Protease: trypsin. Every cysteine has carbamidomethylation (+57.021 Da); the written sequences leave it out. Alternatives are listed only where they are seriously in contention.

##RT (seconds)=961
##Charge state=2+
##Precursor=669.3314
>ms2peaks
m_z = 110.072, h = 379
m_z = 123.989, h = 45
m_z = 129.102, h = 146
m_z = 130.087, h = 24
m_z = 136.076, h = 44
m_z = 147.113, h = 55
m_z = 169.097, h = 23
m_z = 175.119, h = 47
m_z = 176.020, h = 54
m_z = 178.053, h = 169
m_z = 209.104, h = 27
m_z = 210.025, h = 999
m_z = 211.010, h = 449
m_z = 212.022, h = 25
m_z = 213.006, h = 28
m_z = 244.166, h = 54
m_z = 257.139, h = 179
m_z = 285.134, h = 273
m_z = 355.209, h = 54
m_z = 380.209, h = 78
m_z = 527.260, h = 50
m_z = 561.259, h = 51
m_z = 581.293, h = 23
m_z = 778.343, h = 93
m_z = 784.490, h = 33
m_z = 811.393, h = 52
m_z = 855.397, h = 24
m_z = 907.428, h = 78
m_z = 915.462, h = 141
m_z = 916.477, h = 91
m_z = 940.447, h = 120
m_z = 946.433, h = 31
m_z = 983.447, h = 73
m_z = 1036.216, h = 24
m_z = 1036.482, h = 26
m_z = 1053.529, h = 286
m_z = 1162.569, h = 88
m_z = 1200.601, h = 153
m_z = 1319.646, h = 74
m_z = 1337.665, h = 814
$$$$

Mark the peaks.
147.113 (y1) | 355.209 (y3) | 940.447 (y8) | 1053.529 (y9) | 1200.601 (y10) | 285.134 (b2) | 527.260 (b4) | 855.397 (b7) | 983.447 (b8) | 129.102 (y1-H2O) | 130.087 (y1-NH3) | 380.209 (b3-H2O) | 257.139 (a2) | 1337.665 (prec) | 110.072 (immonium H)

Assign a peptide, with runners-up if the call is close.
HFLEQAEQHAK - near certain

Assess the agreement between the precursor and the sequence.
The expected m/z is 669.3335, making the error -3.1 ppm.